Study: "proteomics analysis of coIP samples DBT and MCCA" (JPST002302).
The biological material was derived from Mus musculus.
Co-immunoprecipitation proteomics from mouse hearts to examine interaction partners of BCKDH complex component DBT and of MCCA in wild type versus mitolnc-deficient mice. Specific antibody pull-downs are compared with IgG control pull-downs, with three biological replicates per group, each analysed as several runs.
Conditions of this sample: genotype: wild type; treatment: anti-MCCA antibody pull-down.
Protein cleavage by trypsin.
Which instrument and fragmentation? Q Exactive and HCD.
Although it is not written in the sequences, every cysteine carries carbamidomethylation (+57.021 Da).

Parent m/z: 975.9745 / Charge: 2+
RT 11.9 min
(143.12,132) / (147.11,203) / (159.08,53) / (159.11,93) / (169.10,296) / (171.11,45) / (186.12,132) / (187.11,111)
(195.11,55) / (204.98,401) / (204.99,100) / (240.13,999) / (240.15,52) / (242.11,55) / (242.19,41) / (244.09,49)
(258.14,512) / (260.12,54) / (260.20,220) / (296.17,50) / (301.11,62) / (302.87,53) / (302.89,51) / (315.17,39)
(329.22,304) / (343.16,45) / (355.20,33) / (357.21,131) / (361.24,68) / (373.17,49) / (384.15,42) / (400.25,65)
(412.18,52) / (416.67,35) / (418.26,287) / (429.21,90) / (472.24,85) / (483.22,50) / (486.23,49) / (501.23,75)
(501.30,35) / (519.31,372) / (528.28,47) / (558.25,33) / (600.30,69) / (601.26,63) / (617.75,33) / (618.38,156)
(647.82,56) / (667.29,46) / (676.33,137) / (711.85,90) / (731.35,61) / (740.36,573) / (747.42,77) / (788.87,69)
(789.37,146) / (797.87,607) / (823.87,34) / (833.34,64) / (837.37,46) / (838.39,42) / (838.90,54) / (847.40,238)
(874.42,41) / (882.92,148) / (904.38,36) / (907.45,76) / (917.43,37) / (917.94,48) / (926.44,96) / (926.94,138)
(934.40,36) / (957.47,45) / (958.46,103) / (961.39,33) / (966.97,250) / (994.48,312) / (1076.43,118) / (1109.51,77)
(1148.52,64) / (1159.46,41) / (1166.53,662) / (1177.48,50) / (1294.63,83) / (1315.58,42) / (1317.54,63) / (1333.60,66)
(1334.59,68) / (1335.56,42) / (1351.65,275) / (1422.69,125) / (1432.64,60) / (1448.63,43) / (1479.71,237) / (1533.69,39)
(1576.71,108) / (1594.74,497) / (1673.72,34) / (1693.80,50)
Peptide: VSAVN[Deamidated]GAGKGDSCEVTGTIK
Assignment confidence: 0.99
Modified residues: deamidation on N5 | Precursor error: -1.0 ppm | Share of listed intensity explained: 81% | Bond coverage: 19 of 19 | Source protein: Titin (Ttn, A2ASS6) | Position in protein: 30117-30136 | Species: Mus musculus | Precursor neutral mass: 1949.934 Da | Order taken from the database: none
Annotation:
AV-CO internal 143.12
y1 147.11
SA internal 159.08
a2 159.11
b2-H2O 169.10
AV internal 171.11
GK internal 186.12
b2 187.11
b3-H2O 240.13
TGT-H2O internal 242.11
y2-H2O 242.19
N[Deamidated]GA internal 244.09
b3 258.14
TGT internal 260.12
y2 260.20
N[Deamidated]GAG internal 301.11
a4 329.22
AVN[Deamidated]G internal 343.16
b4 357.21
y3 361.24
SAVN[Deamidated] internal 373.17
y4-H2O 400.25
y4 418.26
b5 472.24
y5-H2O 501.30
y5 519.31
b7 600.30
y6 618.38
y12^2 647.82
b14^2 667.29
y13^2 676.33
y14^2 711.85
y15-H2O^2 731.35
y15^2 740.36
y7 747.42
y16-H2O^2 788.87
y16-NH3^2 789.37
y16^2 797.87
b18-H2O^2 837.37
y17-H2O^2 838.39
y17-NH3^2 838.90
y17^2 847.40
y18^2 882.92
y8 907.45
y19-H2O^2 917.43
y19-H2O^2 M+1 917.94
y19^2 926.44
y19^2 M+1 926.94
b11 957.47
p-H2O^2 966.97
y9 994.48
y10 1109.51
y11-H2O 1148.52
y11 1166.53
y12 1294.63
y13 1351.65
y14 1422.69
b15 1432.64
y15 1479.71
b16 1533.69
y16 1594.74
y17 1693.80